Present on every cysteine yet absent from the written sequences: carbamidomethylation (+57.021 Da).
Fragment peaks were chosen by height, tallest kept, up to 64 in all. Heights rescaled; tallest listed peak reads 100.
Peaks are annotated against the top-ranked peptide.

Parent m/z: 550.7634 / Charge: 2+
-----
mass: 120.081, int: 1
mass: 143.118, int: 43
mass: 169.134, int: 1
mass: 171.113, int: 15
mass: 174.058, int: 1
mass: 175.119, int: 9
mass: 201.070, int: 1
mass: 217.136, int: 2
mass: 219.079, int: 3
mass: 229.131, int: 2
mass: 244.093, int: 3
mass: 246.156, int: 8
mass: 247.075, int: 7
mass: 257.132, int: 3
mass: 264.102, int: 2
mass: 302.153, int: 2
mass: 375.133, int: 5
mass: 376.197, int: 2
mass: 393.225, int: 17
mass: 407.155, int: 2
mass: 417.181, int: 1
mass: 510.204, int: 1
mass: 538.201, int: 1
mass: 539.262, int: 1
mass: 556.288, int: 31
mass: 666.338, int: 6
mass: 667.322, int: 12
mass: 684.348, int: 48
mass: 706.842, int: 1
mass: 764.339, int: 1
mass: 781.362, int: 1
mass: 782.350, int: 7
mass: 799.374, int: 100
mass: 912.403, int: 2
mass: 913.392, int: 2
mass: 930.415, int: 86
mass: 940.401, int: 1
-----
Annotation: 175.119 (y1 +R), 246.156 (y2 +A), 393.225 (y3 +F), 556.288 (y4 +Y), 684.348 (y5 +Q), 799.374 (y6 +D), 930.415 (y7 +M), 171.113 (b2 +GL), 302.153 (b3 +M), 417.181 (b4 +D), 229.131 (y2-NH3), 376.197 (y3-NH3), 539.262 (y4-NH3), 667.322 (y5-NH3), 781.362 (y6-H2O), 782.350 (y6-NH3), 912.403 (y7-H2O), 913.392 (y7-NH3), 143.118 (a2), 219.079 (int(MD-CO)), 244.093 (int(DQ)), 247.075 (int(MD)), 375.133 (int(MDQ)), 407.155 (int(DQY)), 538.201 (int(MDQY)), 120.081 (imm F)
Match: GLMDQYFAR
Posterior probability: 0.99
PTMs: none
Chemical formula: C49H73N13O14S
Bonds covered: 7 of 8
Observed mass: 1099.512 Da
Order not shown by the fragments: G1-L2

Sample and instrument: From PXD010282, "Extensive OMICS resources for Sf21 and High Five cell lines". The study covers Spodoptera frugiperda and Trichoplusia ni. Sample conditions: strain: High Five; material: cells; extract: tryptic peptides, high pH reversed-phase prefractionated; method: MaxQuant Andromeda peak list, HCD FTMS. Digestion was done with trypsin. The peak lists were processed by MaxQuant, which moves fragments of known charge to their 1+ m/z.